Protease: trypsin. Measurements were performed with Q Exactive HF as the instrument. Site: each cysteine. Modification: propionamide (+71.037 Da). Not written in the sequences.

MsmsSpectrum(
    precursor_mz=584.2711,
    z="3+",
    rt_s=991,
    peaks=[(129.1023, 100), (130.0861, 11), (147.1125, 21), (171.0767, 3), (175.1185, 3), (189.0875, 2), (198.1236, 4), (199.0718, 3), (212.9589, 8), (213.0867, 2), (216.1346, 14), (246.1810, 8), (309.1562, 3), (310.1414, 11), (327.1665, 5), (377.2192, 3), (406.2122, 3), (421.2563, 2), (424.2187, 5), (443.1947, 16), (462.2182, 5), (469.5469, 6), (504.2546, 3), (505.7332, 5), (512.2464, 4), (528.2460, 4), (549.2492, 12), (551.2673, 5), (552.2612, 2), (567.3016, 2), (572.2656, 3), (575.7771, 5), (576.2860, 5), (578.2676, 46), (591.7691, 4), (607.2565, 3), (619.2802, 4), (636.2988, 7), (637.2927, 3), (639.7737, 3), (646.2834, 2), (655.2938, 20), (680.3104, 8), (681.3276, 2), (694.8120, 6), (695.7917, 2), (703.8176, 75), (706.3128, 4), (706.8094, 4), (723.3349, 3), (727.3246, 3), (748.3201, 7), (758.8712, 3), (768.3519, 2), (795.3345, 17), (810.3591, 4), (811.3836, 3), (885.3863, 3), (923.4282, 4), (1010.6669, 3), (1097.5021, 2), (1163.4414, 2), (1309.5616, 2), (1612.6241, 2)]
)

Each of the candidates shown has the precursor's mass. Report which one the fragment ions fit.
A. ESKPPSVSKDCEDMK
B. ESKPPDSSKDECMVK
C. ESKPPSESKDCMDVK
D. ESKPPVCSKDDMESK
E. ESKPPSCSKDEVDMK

Pick B, ESKPPDSSKDECMVK. Matched b and y ions stand at 5 for A, 15 for B, 7 for C, 6 for D and 5 for E.

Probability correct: 99%
Marked peaks: 129.1023 y1-H2O, 703.8176 y12^2, 578.2676 parent-H2O^3, 147.1125 y1, 655.2938 y11^2, 795.3345 y6, 216.1346 int. SK, 549.2492 y9^2, 130.0861 y1-NH3, 310.1414 int. PPD, 680.3104 y5, 246.1810 y2, 636.2988 b6-H2O, 694.8120 y12-H2O^2, 469.5469 y12^3, 327.1665 b3-H2O, 462.2182 y7^2, 424.2187 b4-H2O, 551.2673 y4, 505.7332 y8^2, 923.4282 y7, 810.3591 b8-H2O, 198.1236 int. SK-H2O, 591.7691 b11-H2O^2, 512.2464 y13^3, 637.2927 b6-NH3, 723.3349 b7-H2O, 199.0718 b2-H2O, 758.8712 y13-H2O^2, 811.3836 y14^2, 377.2192 y3, 646.2834 y11-H2O^2, 189.0875 a2, 1097.5021 y9, 213.0867 int. PD, 1309.5616 y11
Looks chimeric with: LGIHEDSQNR [z=2] - 175.1185 y1, 421.2563 b4, 504.2546 y4, 619.2802 y5, 748.3201 y6